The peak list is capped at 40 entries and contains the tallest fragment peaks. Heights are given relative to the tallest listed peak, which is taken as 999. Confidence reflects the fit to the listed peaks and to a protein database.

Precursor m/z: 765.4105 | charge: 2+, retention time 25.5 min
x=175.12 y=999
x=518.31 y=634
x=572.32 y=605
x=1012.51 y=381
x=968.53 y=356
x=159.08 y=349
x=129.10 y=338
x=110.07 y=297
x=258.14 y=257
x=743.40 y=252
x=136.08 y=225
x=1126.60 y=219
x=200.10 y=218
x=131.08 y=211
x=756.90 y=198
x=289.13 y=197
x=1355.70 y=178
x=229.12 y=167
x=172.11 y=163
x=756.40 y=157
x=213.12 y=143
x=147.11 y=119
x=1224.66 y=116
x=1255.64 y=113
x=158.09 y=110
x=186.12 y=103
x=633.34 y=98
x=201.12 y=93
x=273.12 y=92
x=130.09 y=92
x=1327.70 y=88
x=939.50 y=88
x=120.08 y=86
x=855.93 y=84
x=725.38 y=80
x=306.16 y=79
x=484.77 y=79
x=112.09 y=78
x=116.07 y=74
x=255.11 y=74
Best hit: SAVEGTPVRDLVMR (high, 99%)
PTMs: none
Monoisotopic mass: 1528.8032 Da
Precursor error: +2.1 ppm
Intensity explained: 70%
Backbone bonds with an ion: 7 of 13
Source protein: inorganic diphosphatase (ppaC, B6ES08)
Location: 187-200
Taxon: Aliivibrio salmonicida
Residues whose order the peaks leave open: S1-A2, G5-R9, L11-V12
Interpreted peaks: R-NH3 immonium 112.09; a2+ 131.08; y1-NH3+ 158.09; b2+ 159.08; y1+ 175.12; internal VE-CO 201.12; internal VE 229.12; b3+ 258.14; y2-NH3+ 289.13; y2+ 306.16; y8-NH3++ 484.77; y4+ 518.31; y10++ 572.32; y5+ 633.34; prec-H2O++ 756.40; prec-NH3++ 756.90; y8-NH3+ 968.53; b10+ 1012.51; y10-NH3+ 1126.60; b12+ 1224.66; y11-NH3+ 1255.64; a13+ 1327.70; b13+ 1355.70

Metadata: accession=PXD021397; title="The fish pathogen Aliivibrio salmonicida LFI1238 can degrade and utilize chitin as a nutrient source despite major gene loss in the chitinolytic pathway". Sample origin: Aliivibrio salmonicida LFI1238. Sample conditions: strain: LFI1238; medium: minimal medium with 1% beta-chitin as sole carbon source; time: mid-exponential phase. Protease: trypsin. Fragmentation: HCD; instrument: Q Exactive.